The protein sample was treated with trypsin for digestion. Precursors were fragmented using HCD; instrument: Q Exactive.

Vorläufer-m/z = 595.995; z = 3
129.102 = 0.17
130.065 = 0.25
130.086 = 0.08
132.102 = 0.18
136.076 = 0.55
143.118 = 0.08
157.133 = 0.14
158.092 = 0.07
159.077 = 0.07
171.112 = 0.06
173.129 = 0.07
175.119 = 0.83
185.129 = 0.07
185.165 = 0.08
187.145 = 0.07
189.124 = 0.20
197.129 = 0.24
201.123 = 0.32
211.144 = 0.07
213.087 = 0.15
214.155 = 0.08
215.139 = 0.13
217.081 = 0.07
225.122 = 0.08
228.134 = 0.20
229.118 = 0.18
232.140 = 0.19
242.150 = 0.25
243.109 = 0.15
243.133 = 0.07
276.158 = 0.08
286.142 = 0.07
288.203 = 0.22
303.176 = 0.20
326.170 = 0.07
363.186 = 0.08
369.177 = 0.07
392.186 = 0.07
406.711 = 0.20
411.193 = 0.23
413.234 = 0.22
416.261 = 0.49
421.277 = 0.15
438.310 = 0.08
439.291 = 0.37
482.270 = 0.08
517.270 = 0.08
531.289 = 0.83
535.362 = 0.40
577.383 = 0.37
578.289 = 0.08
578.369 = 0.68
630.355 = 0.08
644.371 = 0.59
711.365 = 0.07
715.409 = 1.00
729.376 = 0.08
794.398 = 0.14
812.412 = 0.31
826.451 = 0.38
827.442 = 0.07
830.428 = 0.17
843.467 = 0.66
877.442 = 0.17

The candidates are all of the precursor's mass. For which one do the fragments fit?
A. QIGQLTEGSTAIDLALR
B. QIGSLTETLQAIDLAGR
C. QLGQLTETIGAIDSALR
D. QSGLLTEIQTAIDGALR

The answer is QIGSLTETLQAIDLAGR, option B.

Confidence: 99%
Peak assignments: 143.118 internal IG-CO, 157.133 internal AI-CO, 158.092 y1-NH3, 171.112 internal IG, 173.129 internal SL-CO, 175.119 y1, 185.129 internal AI, 187.145 internal LT-CO, 197.129 internal LT-H2O, 201.123 internal SL, 214.155 a2, 215.139 internal LT, 225.122 b2-NH3, 229.118 internal ID, 232.140 y2, 242.150 b2, 303.176 y3, 369.177 b4-NH3, 413.234 y8-H2O^2, 416.261 y4, 531.289 y5, 644.371 y6, 711.365 b7-H2O, 715.409 y7, 729.376 b7, 812.412 b8-H2O, 830.428 b8, 843.467 y8